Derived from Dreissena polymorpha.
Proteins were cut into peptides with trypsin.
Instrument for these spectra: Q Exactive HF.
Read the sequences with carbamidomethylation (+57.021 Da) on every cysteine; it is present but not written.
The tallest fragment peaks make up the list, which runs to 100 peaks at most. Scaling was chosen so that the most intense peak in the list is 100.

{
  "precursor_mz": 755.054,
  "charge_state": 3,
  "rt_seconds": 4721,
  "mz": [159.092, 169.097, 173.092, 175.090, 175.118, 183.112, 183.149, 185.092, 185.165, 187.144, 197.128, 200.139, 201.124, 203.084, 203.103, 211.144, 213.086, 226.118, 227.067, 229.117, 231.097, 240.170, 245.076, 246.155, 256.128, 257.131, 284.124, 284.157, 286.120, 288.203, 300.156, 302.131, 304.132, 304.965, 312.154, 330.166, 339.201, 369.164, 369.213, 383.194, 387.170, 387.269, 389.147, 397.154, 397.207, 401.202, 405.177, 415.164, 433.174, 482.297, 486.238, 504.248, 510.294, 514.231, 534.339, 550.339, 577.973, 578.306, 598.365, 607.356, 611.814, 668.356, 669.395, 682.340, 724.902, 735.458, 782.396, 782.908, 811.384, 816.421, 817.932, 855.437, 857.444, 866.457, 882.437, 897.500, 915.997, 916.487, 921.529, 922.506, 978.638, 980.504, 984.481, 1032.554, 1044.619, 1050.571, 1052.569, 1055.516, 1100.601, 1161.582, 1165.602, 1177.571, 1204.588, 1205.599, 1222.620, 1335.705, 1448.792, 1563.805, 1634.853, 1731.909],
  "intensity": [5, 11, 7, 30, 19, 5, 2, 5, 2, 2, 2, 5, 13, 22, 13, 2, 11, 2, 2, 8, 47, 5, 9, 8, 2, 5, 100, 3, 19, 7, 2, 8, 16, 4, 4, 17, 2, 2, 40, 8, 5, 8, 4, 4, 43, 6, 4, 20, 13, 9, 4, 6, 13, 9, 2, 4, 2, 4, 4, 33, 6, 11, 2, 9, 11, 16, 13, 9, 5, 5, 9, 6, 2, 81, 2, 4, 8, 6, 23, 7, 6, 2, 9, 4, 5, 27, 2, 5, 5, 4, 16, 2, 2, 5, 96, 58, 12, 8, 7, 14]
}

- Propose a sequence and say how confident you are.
  MATEVPADILGDEWKGYVLR (confident)

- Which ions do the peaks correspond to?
  int. PAD at 284.124; y10 at 1222.620; y15²⁺ at 866.457; y11 at 1335.705; int. TE at 231.097; int. EVPA at 397.207; y5 at 607.356; a2 at 175.090; y8 at 1050.571; y7 at 921.529; b2 at 203.084; b4-H2O at 415.164; b3-H2O at 286.120; y1 at 175.118; int. TEV at 330.166; b3 at 304.132; y9 at 1165.602; y6 at 735.458; y15 at 1731.909; b4 at 433.174; int. PADIL at 510.294; int. TE-CO at 203.103; int. EV-CO at 201.124; y12 at 1448.792; int. TE-H2O at 213.086; y12²⁺ at 724.902; y11²⁺ at 668.356; int. PA at 169.097; int. DE at 245.076; b5-H2O at 514.231; y14²⁺ at 817.932; y16²⁺ at 915.997; int. VPAD at 383.194; y13 at 1563.805; int. EV at 229.117; y3 at 387.269; int. AT at 173.092; y14 at 1634.853; y2 at 288.203; y10²⁺ at 611.814; int. ATEV at 401.202; imm(W) at 159.092; y10-NH3 at 1205.599; y8-H2O at 1032.554; int. TEV-H2O at 312.154; a4 at 405.177; y4 at 550.339; y15-H2O²⁺ at 857.444; int. ADI at 300.156; int. DE-H2O at 227.067; int. VP at 197.128; y17²⁺ at 980.504

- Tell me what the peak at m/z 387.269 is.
  m/z 387.269 corresponds to y3, i.e. the last 3 residues (VLR), charge 1+.